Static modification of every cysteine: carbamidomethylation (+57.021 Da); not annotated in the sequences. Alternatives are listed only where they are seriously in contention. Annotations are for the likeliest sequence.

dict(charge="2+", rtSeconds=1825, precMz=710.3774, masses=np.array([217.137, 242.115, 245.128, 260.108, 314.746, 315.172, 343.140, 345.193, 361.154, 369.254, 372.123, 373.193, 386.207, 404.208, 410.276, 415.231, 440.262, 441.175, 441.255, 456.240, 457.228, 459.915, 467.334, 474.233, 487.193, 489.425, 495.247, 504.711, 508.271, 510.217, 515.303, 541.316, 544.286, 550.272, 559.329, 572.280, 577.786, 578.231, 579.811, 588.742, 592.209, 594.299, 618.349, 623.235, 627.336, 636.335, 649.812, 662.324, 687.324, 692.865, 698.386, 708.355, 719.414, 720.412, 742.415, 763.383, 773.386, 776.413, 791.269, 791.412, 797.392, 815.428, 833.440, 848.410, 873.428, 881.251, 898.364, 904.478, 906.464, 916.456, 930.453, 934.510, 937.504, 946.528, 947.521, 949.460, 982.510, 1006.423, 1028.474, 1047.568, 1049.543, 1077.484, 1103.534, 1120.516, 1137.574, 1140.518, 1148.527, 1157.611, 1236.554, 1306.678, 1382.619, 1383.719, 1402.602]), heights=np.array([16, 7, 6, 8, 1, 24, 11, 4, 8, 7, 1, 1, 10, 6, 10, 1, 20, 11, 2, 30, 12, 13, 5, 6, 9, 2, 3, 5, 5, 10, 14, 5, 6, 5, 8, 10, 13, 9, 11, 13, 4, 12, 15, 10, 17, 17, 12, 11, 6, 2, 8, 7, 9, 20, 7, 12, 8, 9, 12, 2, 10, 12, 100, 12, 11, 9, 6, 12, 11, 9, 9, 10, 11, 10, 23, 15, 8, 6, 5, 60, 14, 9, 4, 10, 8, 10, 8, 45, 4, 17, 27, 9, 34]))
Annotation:
- 404.208: y4
- 618.349: y6 +IT
- 776.413: y8 +GT
- 833.440: y9 +G
- 946.528: y10 +L
- 1047.568: y11 +T
- 1306.678: y13 +MQ
- 245.128: b2 +IM
- 373.193: b3 +Q
- 474.233: b4 +T
- 315.172: y3-18
- 386.207: y4-18
- 815.428: y9-18
- 1157.611: y12-18
- 579.811: y12-17^2
- 217.137: a2
- 345.193: a3
- 361.154: MQT internal
Top candidate: IMQTLGGTITAEGK
Reliability: 99%
Also possible: none
Formula: C60H106N16O21S
Theoretical neutral mass: 1418.7439 Da
Intensity explained: 33%
Cleavages seen: 8 of 13
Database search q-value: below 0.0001
Taxon: Flavobacterium johnsoniae
Observed mass: 1418.740 Da

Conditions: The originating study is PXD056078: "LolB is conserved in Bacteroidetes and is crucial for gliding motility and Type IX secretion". Sample source (organism): Flavobacterium johnsoniae. The digesting enzyme was trypsin. Spectra from timsTOF Pro.